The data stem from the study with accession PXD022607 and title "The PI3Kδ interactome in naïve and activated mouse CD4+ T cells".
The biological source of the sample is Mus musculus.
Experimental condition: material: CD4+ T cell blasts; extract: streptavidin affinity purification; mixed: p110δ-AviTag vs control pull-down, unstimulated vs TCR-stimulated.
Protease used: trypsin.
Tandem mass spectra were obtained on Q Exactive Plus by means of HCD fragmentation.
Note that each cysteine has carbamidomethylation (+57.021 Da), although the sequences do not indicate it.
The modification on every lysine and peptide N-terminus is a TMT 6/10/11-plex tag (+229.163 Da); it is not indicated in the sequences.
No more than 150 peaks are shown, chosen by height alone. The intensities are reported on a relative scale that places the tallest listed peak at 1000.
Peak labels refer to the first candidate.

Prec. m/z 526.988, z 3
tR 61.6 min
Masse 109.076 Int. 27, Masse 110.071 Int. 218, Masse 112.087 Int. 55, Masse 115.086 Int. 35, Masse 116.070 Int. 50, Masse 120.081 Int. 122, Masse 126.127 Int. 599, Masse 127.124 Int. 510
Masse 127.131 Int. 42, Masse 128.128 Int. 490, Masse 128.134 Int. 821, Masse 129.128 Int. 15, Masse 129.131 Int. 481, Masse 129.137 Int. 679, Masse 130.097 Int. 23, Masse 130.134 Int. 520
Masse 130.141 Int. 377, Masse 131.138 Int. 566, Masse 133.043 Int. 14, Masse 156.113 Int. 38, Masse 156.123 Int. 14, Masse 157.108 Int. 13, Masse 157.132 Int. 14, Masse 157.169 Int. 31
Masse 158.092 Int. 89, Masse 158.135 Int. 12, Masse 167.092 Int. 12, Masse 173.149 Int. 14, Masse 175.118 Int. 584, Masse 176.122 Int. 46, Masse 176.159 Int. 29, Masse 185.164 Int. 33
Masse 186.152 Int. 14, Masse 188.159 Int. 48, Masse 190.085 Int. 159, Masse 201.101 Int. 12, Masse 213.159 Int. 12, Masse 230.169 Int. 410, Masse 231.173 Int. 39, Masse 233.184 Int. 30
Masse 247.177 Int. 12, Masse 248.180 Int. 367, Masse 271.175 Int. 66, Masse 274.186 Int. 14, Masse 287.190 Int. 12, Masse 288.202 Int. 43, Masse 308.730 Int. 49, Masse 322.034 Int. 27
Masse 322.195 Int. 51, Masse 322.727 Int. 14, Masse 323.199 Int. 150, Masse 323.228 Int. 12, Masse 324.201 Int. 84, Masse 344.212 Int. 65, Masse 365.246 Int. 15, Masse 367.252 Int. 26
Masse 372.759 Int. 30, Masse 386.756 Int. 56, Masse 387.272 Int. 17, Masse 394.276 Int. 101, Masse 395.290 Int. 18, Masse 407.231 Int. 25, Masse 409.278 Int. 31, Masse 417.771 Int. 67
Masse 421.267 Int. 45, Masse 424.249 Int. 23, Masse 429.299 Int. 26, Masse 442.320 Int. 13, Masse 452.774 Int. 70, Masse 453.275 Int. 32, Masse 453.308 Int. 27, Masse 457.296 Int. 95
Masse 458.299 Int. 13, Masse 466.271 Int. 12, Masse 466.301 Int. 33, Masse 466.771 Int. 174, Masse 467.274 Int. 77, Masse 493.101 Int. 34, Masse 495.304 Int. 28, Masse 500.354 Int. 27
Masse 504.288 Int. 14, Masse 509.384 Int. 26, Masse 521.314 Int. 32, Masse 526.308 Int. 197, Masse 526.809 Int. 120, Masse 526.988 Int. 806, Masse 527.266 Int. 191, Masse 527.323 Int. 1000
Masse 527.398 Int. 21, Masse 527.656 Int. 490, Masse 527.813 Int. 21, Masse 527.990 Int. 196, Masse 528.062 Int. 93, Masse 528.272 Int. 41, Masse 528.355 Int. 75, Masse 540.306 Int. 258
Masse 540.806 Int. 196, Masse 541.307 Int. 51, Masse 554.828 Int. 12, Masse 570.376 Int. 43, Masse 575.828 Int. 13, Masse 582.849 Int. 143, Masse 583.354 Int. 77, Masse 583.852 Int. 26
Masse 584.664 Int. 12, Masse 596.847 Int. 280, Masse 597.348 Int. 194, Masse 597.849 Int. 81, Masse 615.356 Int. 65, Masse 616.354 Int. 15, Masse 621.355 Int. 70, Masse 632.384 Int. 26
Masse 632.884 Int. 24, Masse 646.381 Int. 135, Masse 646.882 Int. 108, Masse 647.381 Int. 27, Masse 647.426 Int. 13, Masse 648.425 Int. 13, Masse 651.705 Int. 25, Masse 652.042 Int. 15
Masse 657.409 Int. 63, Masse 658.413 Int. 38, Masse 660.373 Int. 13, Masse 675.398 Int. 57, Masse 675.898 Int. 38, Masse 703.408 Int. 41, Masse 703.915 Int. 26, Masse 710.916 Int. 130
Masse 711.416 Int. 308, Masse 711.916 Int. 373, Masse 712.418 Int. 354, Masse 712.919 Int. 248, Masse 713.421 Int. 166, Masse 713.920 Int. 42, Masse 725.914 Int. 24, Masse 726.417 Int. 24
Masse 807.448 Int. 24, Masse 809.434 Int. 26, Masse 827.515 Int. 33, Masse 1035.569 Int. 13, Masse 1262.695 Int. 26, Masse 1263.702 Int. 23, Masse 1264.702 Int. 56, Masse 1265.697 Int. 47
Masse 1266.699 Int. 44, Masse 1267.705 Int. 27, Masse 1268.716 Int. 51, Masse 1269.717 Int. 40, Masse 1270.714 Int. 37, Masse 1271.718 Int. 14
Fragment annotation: 112.087 is R-NH3 immonium, 120.081 is F immonium, 126.127 is reporter, 127.124 is reporter, 127.131 is reporter, 128.128 is reporter, 128.134 is reporter, 129.128 is reporter, 129.131 is reporter, 129.137 is reporter, 130.134 is reporter, 130.141 is reporter, 131.138 is reporter, 133.043 is C(cam) immonium, 157.108 is y1-H2O, 158.092 is y1-NH3, 175.118 is y1, 176.122 is y1 13C, 230.169 is tag ion, 231.173 is tag ion 13C, 271.175 is y2-NH3, 287.190 is b1, 288.202 is y2, 322.727 is b2^2+, 386.756 is b3^2+, 387.272 is y3, 466.771 is b4^2+, 467.274 is b4^2+ 13C, 500.354 is y4, 521.314 is parent-NH3^3+, 526.988 is parent^3+, 527.323 is parent^3+ 13C, 527.656 is parent^3+ 13C2, 527.990 is parent^3+ 13C3, 540.306 is b5^2+, 540.806 is b5^2+ 13C, 541.307 is b5^2+ 13C2, 596.847 is b6^2+, 597.348 is b6^2+ 13C, 597.849 is b6^2+ 13C2, 646.381 is b7^2+, 646.882 is b7^2+ 13C, 647.381 is b7^2+ 13C2, 647.426 is y5, 807.448 is y6
Likeliest peptide: GKQCFLVLR
Confidence: firm, 99%
Runners-up: none
Calculated monoisotopic mass: 1577.9481 Da | Share of listed intensity explained: 64% | Cleavages seen: 8 of 8 | Protein match: Aspartate--tRNA ligase, cytoplasmic (Dars1, Q922B2) | Organism: Mus musculus | Measured neutral mass: 1577.942 Da | Residues whose order the peaks leave open: none